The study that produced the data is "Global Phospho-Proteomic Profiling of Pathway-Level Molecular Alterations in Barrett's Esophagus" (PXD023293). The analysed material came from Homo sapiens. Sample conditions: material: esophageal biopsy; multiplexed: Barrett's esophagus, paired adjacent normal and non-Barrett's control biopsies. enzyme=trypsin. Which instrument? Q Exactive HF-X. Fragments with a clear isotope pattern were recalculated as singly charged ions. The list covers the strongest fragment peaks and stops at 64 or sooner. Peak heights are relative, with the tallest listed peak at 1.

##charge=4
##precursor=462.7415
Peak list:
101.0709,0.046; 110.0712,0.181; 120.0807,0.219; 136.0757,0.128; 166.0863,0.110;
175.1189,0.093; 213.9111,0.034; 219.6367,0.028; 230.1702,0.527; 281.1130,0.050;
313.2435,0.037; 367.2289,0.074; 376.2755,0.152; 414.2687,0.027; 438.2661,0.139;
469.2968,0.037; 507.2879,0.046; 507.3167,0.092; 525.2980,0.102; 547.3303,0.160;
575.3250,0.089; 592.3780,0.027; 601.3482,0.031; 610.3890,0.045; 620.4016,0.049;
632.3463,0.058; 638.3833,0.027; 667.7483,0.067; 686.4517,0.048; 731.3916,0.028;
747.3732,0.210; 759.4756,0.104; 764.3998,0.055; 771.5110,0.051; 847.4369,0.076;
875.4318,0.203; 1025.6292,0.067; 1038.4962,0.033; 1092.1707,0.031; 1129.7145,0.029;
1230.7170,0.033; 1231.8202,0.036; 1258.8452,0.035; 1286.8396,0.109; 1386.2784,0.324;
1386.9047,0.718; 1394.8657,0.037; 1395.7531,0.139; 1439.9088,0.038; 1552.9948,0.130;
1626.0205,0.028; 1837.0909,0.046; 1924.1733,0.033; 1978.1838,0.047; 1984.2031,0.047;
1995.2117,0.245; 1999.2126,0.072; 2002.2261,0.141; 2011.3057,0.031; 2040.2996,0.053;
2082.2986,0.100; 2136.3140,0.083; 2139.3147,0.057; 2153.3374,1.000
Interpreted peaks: 101.0709 immonium Q | 110.0712 immonium H | 120.0807 immonium F | 136.0757 immonium Y | 166.0863 y1 | 219.6367 b2²⁺ | 230.1702 whole tag | 281.1130 y2 | 367.2289 b1 | 438.2661 b2 | 547.3303 a3 | 575.3250 b3 | 632.3463 b4 | 747.3732 b5 | 847.4369 a6 | 875.4318 b6 | 1038.4962 b7 | 1395.7531 b8
Putative peptide: [+229.1629]-HAHGDQYK[+229.1629]ATDF - near certain
Modified residues: a TMT 6/10/11-plex tag on the N-terminus and a TMT 6/10/11-plex tag on K8 | Molecular formula: C77[13C]8H124N20[15N]2O24 | Error: +0.1 ppm | Matched intensity: 34% | Cleavages seen: 10 of 11 | Termini: one end was not made by the enzyme | Stretches of unproven order: A9-T10